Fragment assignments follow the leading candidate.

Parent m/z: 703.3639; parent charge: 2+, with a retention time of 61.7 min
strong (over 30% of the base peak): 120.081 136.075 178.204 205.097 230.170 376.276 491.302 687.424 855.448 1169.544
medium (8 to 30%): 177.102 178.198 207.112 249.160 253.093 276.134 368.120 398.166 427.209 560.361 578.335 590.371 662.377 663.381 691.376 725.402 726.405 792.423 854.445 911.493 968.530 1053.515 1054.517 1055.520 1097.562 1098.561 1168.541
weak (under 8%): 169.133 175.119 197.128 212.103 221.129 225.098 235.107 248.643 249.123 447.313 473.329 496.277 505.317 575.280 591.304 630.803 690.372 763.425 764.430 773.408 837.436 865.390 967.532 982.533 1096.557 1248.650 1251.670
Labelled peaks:
ion	m/z
F immonium	120.081
Y immonium	136.075
a2	177.102
b2	205.097
tag ion	230.170
b3	276.134
y1	376.276
y2	491.302
y3	578.335
y4	725.402
y5	854.445
y6	967.532
Candidate peptides: {"GFAYIEFSDK(tmt)": 0.99}
Modifications: a TMT 6/10/11-plex tag on K10; Chemical formula: C64[13C]4H97N12[15N]O19; Calculated monoisotopic mass: 1404.7128 Da; Precursor error: +0.3 ppm; Intensity explained: 41%; Bonds covered: 8 of 9; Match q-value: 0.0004; Observed mass: 1404.713 Da; Residues the ladder does not order: G1-F2

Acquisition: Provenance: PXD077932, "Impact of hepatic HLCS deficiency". Sample organism: Mus musculus. Proteins were proteolysed with trypsin. Tandem mass spectra were obtained on Orbitrap Fusion Lumos by means of HCD fragmentation.